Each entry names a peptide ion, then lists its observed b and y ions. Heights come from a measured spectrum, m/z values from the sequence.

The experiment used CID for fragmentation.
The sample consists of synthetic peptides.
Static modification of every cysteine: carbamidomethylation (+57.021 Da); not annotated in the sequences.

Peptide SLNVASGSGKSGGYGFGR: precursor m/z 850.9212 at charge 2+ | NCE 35
315.1663 0.149 "b3+"
379.2088 0.056 "y3+"
414.2347 0.076 "b4+"
436.2303 0.141 "y4+"
451.2405 0.004 "b10++"
485.2718 0.104 "b5+"
493.2462 0.017 "y10++"
523.2673 0.012 "b12++"
565.2729 0.048 "y12++"
572.3038 0.037 "b6+"
599.2936 0.104 "y5+"
608.7889 0.117 "y13++"
629.3253 0.019 "b7+"
633.3097 0.020 "b14++"
644.3074 0.262 "y14++"
656.3151 0.107 "y6+"
693.8417 0.295 "y15++"
713.3365 0.309 "y7+"
716.3574 0.055 "b8+"
735.3546 0.047 "b16++"
750.8631 0.551 "y16++"
763.8654 0.014 "b17++"
773.3788 0.031 "b9+"
800.3686 0.738 "y8+"
807.4052 0.128 "y17++"
901.4738 0.039 "b10+"
928.4636 0.136 "y9+"
985.4850 0.392 "y10+"
988.5058 0.157 "b11+"
1045.5272 0.035 "b12+"
1072.5171 0.250 "y11+"
1102.5487 0.022 "b13+"
1129.5385 0.691 "y12+"
1216.5706 1.000 "y13+"
1265.6121 0.029 "b14+"
1287.6077 0.733 "y14+"
1322.6335 0.020 "b15+"
1386.6760 0.070 "y15+"
1469.7019 0.014 "b16+"
1500.7190 0.039 "y16+"
1526.7234 0.028 "b17+"

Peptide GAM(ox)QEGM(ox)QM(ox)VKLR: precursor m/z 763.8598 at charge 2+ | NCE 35
276.1013 0.008 "b3+"
288.2030 0.023 "y2+"
404.1598 0.007 "b4+"
416.2980 0.050 "y3+"
469.2515 0.009 "y7++"
515.3664 0.025 "y4+"
533.2025 0.018 "b5+"
562.2836 0.007 "y9++"
590.2239 0.004 "b6+"
626.3129 0.025 "y10++"
662.4018 0.020 "y5+"
699.8306 1.000 "y11++"
735.3491 0.007 "y12++"
737.2593 0.016 "b7+"
790.4604 0.021 "y6+"
865.3179 0.008 "b8+"
937.4958 0.010 "y7+"
994.5172 0.084 "y8+"
1012.3533 0.005 "b9+"
1111.4216 0.016 "b10+"
1123.5598 0.024 "y9+"
1239.5166 0.008 "b11+"
1251.6184 0.010 "y10+"
1352.6007 0.031 "b12+"

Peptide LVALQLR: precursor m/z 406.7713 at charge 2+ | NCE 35
175.1190 0.014 "y1+"
213.1598 0.306 "b2+"
265.1765 0.001 "y4++"
284.1969 0.067 "b3+"
288.2030 0.027 "y2+"
300.6950 0.023 "y5++"
350.2292 0.015 "y6++"
397.2809 0.081 "b4+"
416.2616 0.077 "y3+"
525.3395 0.017 "b5+"
529.3456 0.098 "y4+"
600.3828 1.000 "y5+"
638.4236 0.012 "b6+"
699.4512 0.071 "y6+"

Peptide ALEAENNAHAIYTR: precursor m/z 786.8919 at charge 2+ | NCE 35
276.1666 0.109 "y2+"
314.1711 0.083 "b3+"
385.2082 0.052 "b4+"
416.2272 0.020 "y7++"
439.2299 1.000 "y3+"
473.2487 0.018 "y8++"
511.2385 0.011 "b10++"
514.2507 0.062 "b5+"
530.2701 0.146 "y9++"
552.3140 0.542 "y4+"
594.7914 0.116 "y10++"
623.3511 0.877 "y5+"
628.2937 0.041 "b6+"
630.3100 0.783 "y11++"
649.3122 0.017 "b12++"
694.8313 0.649 "y12++"
699.8361 0.009 "b13++"
742.3366 0.085 "b7+"
751.3734 0.202 "y13++"
760.4100 0.901 "y6+"
813.3737 0.124 "b8+"
831.4471 0.395 "y7+"
945.4901 0.347 "y8+"
950.4326 0.474 "b9+"
1021.4697 0.485 "b10+"
1059.5330 0.544 "y9+"
1134.5538 0.820 "b11+"
1188.5756 0.230 "y10+"
1259.6127 0.118 "y11+"
1297.6172 0.186 "b12+"
1388.6553 0.045 "y12+"
1398.6648 0.053 "b13+"

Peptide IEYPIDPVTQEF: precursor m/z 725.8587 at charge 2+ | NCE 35
243.1339 0.155 "b2+"
295.1288 0.075 "y2+"
406.1973 0.511 "b3+"
423.1874 0.082 "y3+"
503.2500 0.056 "b4+"
524.2351 0.392 "y4+"
616.3341 0.911 "b5+"
623.3035 0.035 "y5+"
720.3563 0.020 "y6+"
731.3610 0.130 "b6+"
828.4138 0.019 "b7+"
835.3832 1.000 "y7+"
927.4822 0.407 "b8+"
948.4673 0.029 "y8+"
1028.5299 0.133 "b9+"
1045.5200 0.865 "y9+"
1156.5885 0.136 "b10+"
1208.5834 0.013 "y10+"
1285.6311 0.097 "b11+"

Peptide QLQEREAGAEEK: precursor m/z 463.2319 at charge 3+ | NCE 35
147.1128 0.029 "y1+"
203.1026 0.023 "y3++"
238.6212 0.012 "y4++"
242.1499 0.051 "b2+"
267.1319 0.049 "y5++"
276.1554 0.408 "y2+"
302.6505 0.090 "y6++"
328.1797 0.022 "b5++"
367.1718 0.028 "y7++"
370.2085 0.056 "b3+"
405.1980 0.073 "y3+"
428.2196 0.105 "b7++"
445.2223 1.000 "y8++"
456.7303 0.400 "b8++"
476.2351 0.061 "y4+"
492.2489 0.022 "b9++"
499.2511 0.014 "b4+"
509.7436 0.722 "y9++"
533.2566 0.702 "y5+"
556.7702 0.172 "b10++"
573.7729 0.402 "y10++"
604.2937 0.228 "y6+"
621.2914 0.120 "b11++"
630.3149 0.099 "y11++"
655.3522 0.037 "b5+"
733.3363 0.043 "y7+"
784.3948 0.006 "b6+"
855.4319 0.002 "b7+"
983.4905 0.001 "b9+"

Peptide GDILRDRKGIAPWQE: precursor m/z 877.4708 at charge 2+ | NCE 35
276.1190 0.003 "y2+"
286.1397 0.003 "b3+"
399.2238 0.003 "b4+"
462.1983 0.006 "y3+"
464.7480 0.001 "y8++"
477.7776 0.003 "b8++"
506.2883 0.001 "b9++"
555.3250 0.017 "b5+"
559.2511 0.054 "y4+"
562.8304 0.004 "b10++"
598.3489 0.024 "b11++"
600.3120 0.004 "y10++"
630.2882 0.025 "y5+"
646.8753 0.006 "b12++"
670.3519 0.123 "b6+"
678.3625 0.012 "y11++"
734.9046 0.012 "y12++"
739.9150 0.017 "b13++"
743.3723 0.008 "y6+"
791.4467 1.000 "y13++"
800.3937 0.009 "y7+"
803.9443 0.078 "b14++"
826.4530 0.014 "b7+"
848.9601 0.022 "y14++"
928.4887 0.027 "y8+"
954.5479 0.014 "b8+"
1011.5694 0.002 "b9+"
1084.5898 0.165 "y9+"
1124.6534 0.008 "b10+"
1195.6906 0.018 "b11+"
1199.6167 0.044 "y10+"
1292.7433 0.001 "b12+"
1355.7179 0.001 "y11+"

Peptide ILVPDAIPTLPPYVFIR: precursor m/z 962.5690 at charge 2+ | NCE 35
288.2030 0.001 "y2+"
326.2438 0.005 "b3+"
423.2966 0.001 "b4+"
435.2714 0.011 "y3+"
502.8000 0.001 "y8++"
534.3398 0.009 "y4+"
538.3235 0.005 "b5+"
553.3239 0.001 "y9++"
601.8502 0.011 "y10++"
609.3607 0.075 "b6+"
658.3923 0.003 "y11++"
697.4032 0.001 "y5+"
722.4447 0.299 "b7+"
751.4243 0.001 "y13++"
794.4559 0.006 "y6+"
799.9507 0.252 "y14++"
819.4974 0.004 "b8+"
891.5087 0.383 "y7+"
906.0269 0.001 "y16++"
920.5452 0.012 "b9+"
1004.5928 0.015 "y8+"
1033.6292 0.174 "b10+"
1105.6405 0.011 "y9+"
1130.6820 0.002 "b11+"
1202.6932 1.000 "y10+"
1227.7347 0.001 "b12+"
1315.7772 0.061 "y11+"
1386.8143 0.010 "y12+"
1390.7981 0.002 "b13+"
1489.8665 0.011 "b14+"
1501.8413 0.003 "y13+"
1598.8940 0.047 "y14+"
1636.9349 0.001 "b15+"
1697.9625 0.002 "y15+"
1750.0189 0.004 "b16+"
1811.0465 0.001 "y16+"

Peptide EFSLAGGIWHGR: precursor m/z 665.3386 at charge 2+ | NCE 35
232.1404 0.099 "y2+"
277.1183 0.035 "b2+"
363.1957 0.009 "y6++"
364.1503 0.050 "b3+"
369.1993 0.183 "y3+"
391.7065 0.039 "y7++"
427.2250 0.087 "y8++"
477.2344 0.020 "b4+"
483.7670 0.099 "y9++"
527.2831 0.329 "y10++"
548.2715 0.049 "b5+"
549.7720 0.012 "b10++"
555.2786 0.465 "y4+"
578.2827 0.012 "b11++"
600.8173 0.152 "y11++"
605.2930 0.026 "b6+"
668.3627 0.010 "y5+"
725.3842 0.232 "y6+"
775.3985 0.055 "b8+"
782.4056 1.000 "y7+"
853.4427 0.634 "y8+"
961.4778 0.025 "b9+"
966.5268 0.091 "y9+"
1053.5588 0.154 "y10+"
1098.5367 0.107 "b10+"
1155.5582 0.025 "b11+"
1200.6272 0.001 "y11+"

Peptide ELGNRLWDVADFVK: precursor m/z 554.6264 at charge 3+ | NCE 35
197.1284 0.033 "y3++"
243.1339 0.026 "b2+"
246.1812 0.013 "y2+"
254.6419 0.016 "y4++"
300.1554 0.054 "b3+"
342.1954 0.009 "b6++"
393.2496 0.038 "y3+"
414.1983 0.006 "b4+"
435.2350 0.041 "b7++"
490.2478 0.145 "y8++"
492.7485 0.043 "b8++"
508.2766 0.265 "y4+"
546.7899 0.022 "y9++"
570.2994 0.020 "b5+"
577.8013 0.011 "b10++"
579.3137 0.994 "y5+"
624.8404 0.050 "y10++"
678.3821 0.425 "y6+"
681.8619 0.028 "y11++"
683.3835 0.018 "b6+"
710.3726 0.481 "y12++"
758.3832 0.023 "b13++"
766.9146 0.007 "y13++"
793.4091 1.000 "y7+"
869.4628 0.006 "b7+"
979.4883 0.186 "y8+"
984.4897 0.004 "b8+"
1083.5582 0.001 "b9+"
1092.5724 0.007 "y9+"
1154.5953 0.001 "b10+"

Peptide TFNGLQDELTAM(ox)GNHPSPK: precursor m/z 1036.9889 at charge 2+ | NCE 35
331.1976 0.042 "y3+"
363.1663 0.012 "b3+"
420.1878 0.051 "b4+"
428.2504 0.527 "y4+"
477.7267 0.020 "y9++"
528.2505 0.065 "y10++"
533.2719 0.079 "b5+"
565.3093 0.175 "y5+"
661.3304 0.104 "b6+"
679.3522 0.089 "y6+"
706.8274 0.029 "y13++"
736.3737 0.769 "y7+"
770.8566 0.147 "y14++"
776.3574 0.571 "b7+"
827.3987 0.184 "y15++"
855.9094 0.602 "y16++"
871.8938 0.114 "b16++"
883.4091 0.544 "y8+"
905.4000 0.250 "b8+"
912.9309 0.981 "y17++"
954.4462 0.938 "y9+"
986.4651 0.135 "y18++"
1055.4939 1.000 "y10+"
1119.5317 0.111 "b10+"
1168.5779 0.643 "y11+"
1190.5688 0.120 "b11+"
1297.6205 0.993 "y12+"
1337.6042 0.110 "b12+"
1394.6256 0.147 "b13+"
1412.6475 0.846 "y13+"
1508.6686 0.073 "b14+"
1540.7061 0.383 "y14+"
1645.7275 0.956 "b15+"
1653.7900 0.040 "y15+"
1710.8115 0.052 "y16+"
1742.7803 0.015 "b16+"
1824.8545 0.019 "y17+"
1829.8123 0.136 "b17+"
1926.8651 0.010 "b18+"

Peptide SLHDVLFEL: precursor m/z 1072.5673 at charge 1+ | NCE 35
338.1823 0.011 "b3+"
408.2129 0.005 "y3+"
453.2092 0.116 "b4+"
521.2970 0.001 "y4+"
552.2776 0.283 "b5+"
620.3654 0.011 "y5+"
665.3617 0.448 "b6+"
735.3923 0.005 "y6+"
812.4301 0.652 "b7+"
872.4512 0.160 "y7+"
941.4727 1.000 "b8+"
985.5353 0.002 "y8+"

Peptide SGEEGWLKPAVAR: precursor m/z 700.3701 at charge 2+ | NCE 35
246.1561 0.029 "y2+"
274.1034 0.026 "b3+"
321.2083 0.007 "y6++"
345.2245 0.012 "y3+"
377.7503 0.007 "y7++"
403.1460 0.029 "b4+"
416.2616 0.024 "y4+"
444.2165 0.007 "b8++"
460.1674 0.022 "b5+"
470.7900 0.044 "y8++"
499.3007 0.270 "y9++"
513.3143 1.000 "y5+"
528.2615 0.022 "b10++"
563.8220 0.377 "y10++"
577.7957 0.003 "b11++"
613.3142 0.006 "b12++"
628.3433 0.193 "y11++"
641.4093 0.597 "y6+"
646.2467 0.119 "b6+"
656.8541 0.049 "y12++"
754.4934 0.629 "y7+"
759.3308 0.193 "b7+"
887.4258 0.039 "b8+"
940.5727 0.139 "y8+"
984.4785 0.007 "b9+"
997.5942 0.174 "y9+"
1055.5156 0.010 "b10+"
1126.6367 0.027 "y10+"
1154.5841 0.040 "b11+"
1225.6212 0.044 "b12+"
1255.6793 0.003 "y11+"